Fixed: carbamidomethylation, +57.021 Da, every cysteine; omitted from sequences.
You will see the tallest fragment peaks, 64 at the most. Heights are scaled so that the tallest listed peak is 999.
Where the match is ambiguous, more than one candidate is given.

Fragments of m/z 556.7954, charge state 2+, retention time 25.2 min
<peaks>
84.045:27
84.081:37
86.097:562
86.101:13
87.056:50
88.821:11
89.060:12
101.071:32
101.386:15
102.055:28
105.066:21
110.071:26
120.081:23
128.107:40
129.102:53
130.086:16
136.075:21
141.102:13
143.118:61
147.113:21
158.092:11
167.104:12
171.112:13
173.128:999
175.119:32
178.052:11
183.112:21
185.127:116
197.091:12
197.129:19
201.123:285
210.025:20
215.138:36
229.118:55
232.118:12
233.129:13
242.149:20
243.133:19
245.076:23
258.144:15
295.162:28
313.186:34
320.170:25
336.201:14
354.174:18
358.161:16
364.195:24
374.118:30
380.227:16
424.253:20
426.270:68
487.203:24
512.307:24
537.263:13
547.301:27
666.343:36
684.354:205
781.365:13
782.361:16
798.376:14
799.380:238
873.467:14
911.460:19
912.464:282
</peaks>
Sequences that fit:
1. SILDEELQR[+10.0083], 0.99
Chemical formula: C40[13C]6H79N9[15N]4O18 | Bond coverage: 6 of 8 | Organism: Mus musculus | Order not shown by the fragments: S1-I2
Fragment annotation: 173.13 a2 | 86.10 immonium L/I | 201.12 b2 | 912.46 y7 | 799.38 y6 | 684.35 y5 | 185.13 y1 | 426.27 y3 | 229.12 int(LD) | 215.14 int(EL-CO) | 666.34 y5-H2O | 313.19 y2 | 101.07 immonium Q | 374.12 int(DEE) | 102.06 immonium E | 84.05 immonium E-H2O | 487.20 int(LDEE) | 245.08 int(DE) | 183.11 b2-H2O | 242.15 int(LQ) | 243.13 int(EL) | 782.36 y6-NH3 | 358.16 int(LDE) | 781.37 y6-H2O

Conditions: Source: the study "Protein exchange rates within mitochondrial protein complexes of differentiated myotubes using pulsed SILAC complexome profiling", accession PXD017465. The sample is from Mus musculus. Sample details: strain: C2C12; material: differentiated myotubes, mitochondrial fraction; treatment: pulsed SILAC heavy arginine and lysine; time: 7 hours labelling. Digest: trypsin. Acquired on Q Exactive with HCD.